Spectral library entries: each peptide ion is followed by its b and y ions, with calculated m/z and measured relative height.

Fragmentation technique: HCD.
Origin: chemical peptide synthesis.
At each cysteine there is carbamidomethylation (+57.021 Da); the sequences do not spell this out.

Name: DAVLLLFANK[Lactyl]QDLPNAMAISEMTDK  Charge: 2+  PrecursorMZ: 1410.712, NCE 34
[
147.113 128 (y1)
187.071 200 (b2)
262.140 202 (y2)
286.140 946 (b3)
363.187 237 (y3)
399.224 999 (b4)
494.228 334 (y4)
512.308 816 (b5)
623.271 203 (y5)
625.392 287 (b6)
710.303 758 (y6)
772.460 83 (b7)
823.387 243 (y7)
843.497 86 (b8)
894.424 245 (y8)
1025.464 124 (y9)
1096.501 165 (y10)
1157.656 139 (b10)
1307.597 686 (y12)
1420.681 97 (y13)
]

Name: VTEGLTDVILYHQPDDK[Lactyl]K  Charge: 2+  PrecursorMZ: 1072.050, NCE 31
[
147.113 99 (y1)
201.123 139 (b2)
330.166 70 (b3)
347.229 946 (y2)
387.187 180 (b4)
462.256 229 (y3)
500.271 246 (b5)
577.283 52 (y4)
601.319 47 (b6)
674.336 999 (y5)
714.380 96 (y11 2+)
716.346 356 (b7)
771.894 9 (y12 2+)
802.394 191 (y6)
815.415 190 (b8)
822.417 139 (y13 2+)
878.959 58 (y14 2+)
907.470 277 (y15 2+)
928.499 208 (b9)
939.453 581 (y7)
971.991 137 (y16 2+)
1022.515 87 (y17 2+)
1041.583 56 (b10)
1102.516 604 (y8)
1204.646 37 (b11)
1215.600 509 (y9)
1328.684 576 (y10)
1341.705 145 (b12)
1427.753 236 (y11)
1469.763 247 (b13)
1542.780 236 (y12)
1643.828 270 (y13)
1681.843 39 (b15)
1756.912 9 (y14)
1796.870 116 (b16)
1813.933 45 (y15)
1942.976 8 (y16)
]

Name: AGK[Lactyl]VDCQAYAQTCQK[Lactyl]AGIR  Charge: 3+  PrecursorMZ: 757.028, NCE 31
[
129.066 106 (b2)
175.119 999 (y1)
288.203 136 (y2)
329.182 780 (b3)
345.224 518 (y3)
416.262 307 (y4)
428.250 266 (b4)
452.737 58 (y7 2+)
543.277 120 (b5)
616.378 115 (y5)
683.309 10 (b12 2+)
719.859 88 (y12 2+)
744.436 89 (y6)
827.353 22 (b14 2+)
921.417 58 (y15 2+)
991.441 60 (b17 2+)
1005.515 57 (y8)
1136.504 53 (b10)
1204.610 44 (y10)
1365.610 48 (b12)
1438.711 19 (y12)
]

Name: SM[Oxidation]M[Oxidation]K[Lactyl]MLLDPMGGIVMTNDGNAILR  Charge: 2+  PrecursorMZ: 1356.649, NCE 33
[
175.119 211 (y1)
235.075 202 (b2)
288.203 118 (y2)
382.110 182 (b3)
401.287 73 (y3)
582.226 452 (b4)
643.389 672 (y6)
713.267 264 (b5)
758.416 82 (y7)
826.351 158 (b6)
872.458 130 (y8)
973.506 168 (y9)
1104.547 228 (y10)
1203.615 250 (y11)
1316.699 92 (y12)
1373.721 136 (y13)
1430.742 243 (y14)
1658.835 999 (y16)
1773.862 158 (y17)
1886.946 65 (y18)
]

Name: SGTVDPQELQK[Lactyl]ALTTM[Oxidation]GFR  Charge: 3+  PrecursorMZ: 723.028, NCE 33
[
145.061 49 (b2)
175.119 170 (y1)
246.108 391 (b3)
314.150 29 (y5 2+)
322.187 34 (y2)
345.177 79 (b4)
364.673 29 (y6 2+)
379.209 245 (y3)
421.215 20 (y7 2+)
460.204 252 (b5)
526.244 174 (y4)
556.792 47 (y9 2+)
620.821 17 (y10 2+)
627.292 442 (y5)
628.312 133 (b11 2+)
677.363 34 (y11 2+)
685.315 73 (b7)
728.340 999 (y6)
814.358 254 (b8)
841.424 815 (y7)
854.440 112 (y14 2+)
912.461 823 (y8)
927.442 179 (b9)
1055.500 259 (b10)
1112.577 356 (y9)
1240.635 196 (y10)
1255.616 61 (b11)
1326.654 59 (b12)
1353.719 75 (y11)
1482.762 69 (y12)
]

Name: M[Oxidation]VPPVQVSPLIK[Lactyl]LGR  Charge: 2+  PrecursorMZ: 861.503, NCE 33
[
175.119 90 (y1)
247.111 32 (b2)
344.164 26 (b3)
545.341 21 (y4)
658.425 16 (y5)
668.344 13 (b6)
689.924 26 (y12 2+)
738.451 999 (y13 2+)
868.561 82 (y7)
955.594 148 (y8)
1054.662 92 (y9)
1182.720 93 (y10)
1281.789 34 (y11)
1378.842 83 (y12)
1475.894 126 (y13)
]

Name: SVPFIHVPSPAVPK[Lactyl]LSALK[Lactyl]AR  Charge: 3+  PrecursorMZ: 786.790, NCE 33
[
175.119 74 (y1)
187.108 47 (b2)
246.156 25 (y2)
284.160 13 (b3)
359.216 5 (y6 2+)
431.229 11 (b4)
446.272 58 (y3)
515.816 20 (y8 2+)
544.313 16 (b5)
559.356 76 (y4)
564.343 640 (y9 2+)
566.811 11 (b11 2+)
613.877 25 (y10 2+)
616.345 4 (b12 2+)
630.393 88 (y5)
681.372 145 (b6)
717.425 418 (y6)
780.440 283 (b7)
830.509 440 (y7)
877.493 8 (b8)
964.525 24 (b9)
1030.625 140 (y8)
1086.631 9 (y19 2+)
1127.678 999 (y9)
1132.615 106 (b11)
1226.747 28 (y10)
1231.683 127 (b12)
1297.784 7 (y11)
1394.837 5 (y12)
1578.921 53 (y14)
]

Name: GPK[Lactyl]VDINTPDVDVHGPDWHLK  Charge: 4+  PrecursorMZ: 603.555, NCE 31
[
147.113 376 (y1)
155.081 231 (b2)
260.197 256 (y2)
285.150 151 (b5 2+)
341.692 94 (b6 2+)
355.198 581 (b3)
398.211 270 (y6 2+)
398.714 237 (b7 2+)
449.237 169 (b8 2+)
454.266 409 (b4)
495.251 300 (y8 2+)
505.584 539 (y13 3+)
539.602 17 (b15 3+)
544.785 301 (y9 2+)
555.277 18 (b10 2+)
569.293 671 (b5)
577.281 69 (y15 3+)
583.335 487 (y4)
602.299 72 (y10 2+)
651.833 155 (y11 2+)
653.318 297 (y17 3+)
662.325 167 (b12 2+)
682.377 418 (b6)
698.362 162 (y5)
709.347 394 (y12 2+)
757.873 999 (y13 2+)
780.389 156 (b14 2+)
795.415 125 (y6)
796.420 128 (b7)
808.397 163 (y14 2+)
808.899 51 (b15 2+)
852.436 565 (y7)
865.418 100 (y15 2+)
989.495 206 (y8)
994.520 31 (b9)
1088.564 109 (y9)
1109.547 19 (b10)
1203.591 11 (y10)
]

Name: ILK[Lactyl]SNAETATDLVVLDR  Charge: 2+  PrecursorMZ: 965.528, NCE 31
[
175.119 863 (y1)
227.175 190 (b2)
290.146 203 (y2)
403.230 534 (y3)
427.292 804 (b3)
465.251 28 (b8 2+)
502.298 591 (y4)
551.293 10 (b10 2+)
601.367 105 (y5)
616.330 103 (y11 2+)
699.404 82 (b6)
714.451 344 (y6)
764.417 22 (b14 2+)
828.446 76 (b7)
829.478 211 (y7)
852.444 20 (y15 2+)
908.986 115 (y16 2+)
929.494 74 (b8)
930.525 303 (y8)
1000.531 12 (b9)
1001.563 532 (y9)
1102.610 837 (y10)
1231.653 960 (y11)
1302.690 421 (y12)
1416.733 288 (y13)
1503.765 999 (y14)
1703.881 47 (y15)
]

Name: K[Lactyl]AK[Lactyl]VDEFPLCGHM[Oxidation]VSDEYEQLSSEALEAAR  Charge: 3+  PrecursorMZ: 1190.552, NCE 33
[
175.119 189 (y1)
272.160 288 (b2)
317.193 100 (y3)
446.236 122 (y4)
472.277 999 (b3)
571.345 114 (b4)
630.357 124 (y6)
686.372 69 (b5)
846.432 125 (y8)
933.464 310 (y9)
1046.548 265 (y10)
1174.606 105 (y11)
1303.649 164 (y12)
1595.755 109 (y14)
1797.814 194 (y16)
]

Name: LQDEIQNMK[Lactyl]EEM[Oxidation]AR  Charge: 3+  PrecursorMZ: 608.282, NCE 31
[
175.119 718 (y1)
197.099 48 (y3 2+)
242.150 547 (b2)
246.156 166 (y2)
261.621 26 (y4 2+)
326.142 31 (y5 2+)
357.177 182 (b3)
393.191 163 (y3)
426.200 115 (y6 2+)
486.219 429 (b4)
491.720 32 (y7 2+)
522.234 574 (y4)
548.742 48 (y8 2+)
612.771 40 (y9 2+)
651.277 999 (y5)
727.362 168 (b6)
841.405 176 (b7)
851.393 797 (y6)
855.377 6 (y13 2+)
972.445 132 (b8)
982.433 123 (y7)
1096.476 173 (y8)
1224.535 26 (y9)
]

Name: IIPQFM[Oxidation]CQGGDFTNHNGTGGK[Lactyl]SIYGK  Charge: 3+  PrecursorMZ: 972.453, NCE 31
[
147.113 999 (y1)
204.134 683 (y2)
227.175 333 (b2)
324.228 32 (b3)
367.198 620 (y3)
452.287 54 (b4)
480.282 106 (y4)
520.275 95 (y10 2+)
567.314 404 (y5)
577.296 44 (y11 2+)
645.826 340 (y12 2+)
746.391 21 (b6)
753.371 57 (y14 2+)
767.430 70 (y6)
824.451 30 (y7)
826.905 409 (y15 2+)
881.473 83 (y8)
881.887 108 (b15 2+)
912.929 117 (y17 2+)
941.440 539 (y18 2+)
982.520 13 (y9)
1005.469 98 (y19 2+)
1039.542 273 (y10)
1091.501 17 (b9)
1153.585 38 (y11)
1263.550 37 (b11)
1290.644 185 (y12)
1356.613 111 (b24 2+)
1385.123 59 (b25 2+)
1505.734 14 (y14)
1881.873 64 (y18)
]

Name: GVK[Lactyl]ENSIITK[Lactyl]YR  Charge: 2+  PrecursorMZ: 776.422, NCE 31
[
175.119 598 (y1)
338.182 546 (y2)
357.213 715 (b3)
486.256 248 (b4)
538.298 299 (y3)
598.320 8 (y9 2+)
639.346 754 (y4)
687.331 275 (b6)
689.367 23 (b11 2+)
698.378 22 (y10 2+)
752.430 818 (y5)
865.514 253 (y6)
952.546 388 (y7)
1014.547 8 (b9)
1066.589 999 (y8)
1195.632 979 (y9)
1395.748 136 (y10)
]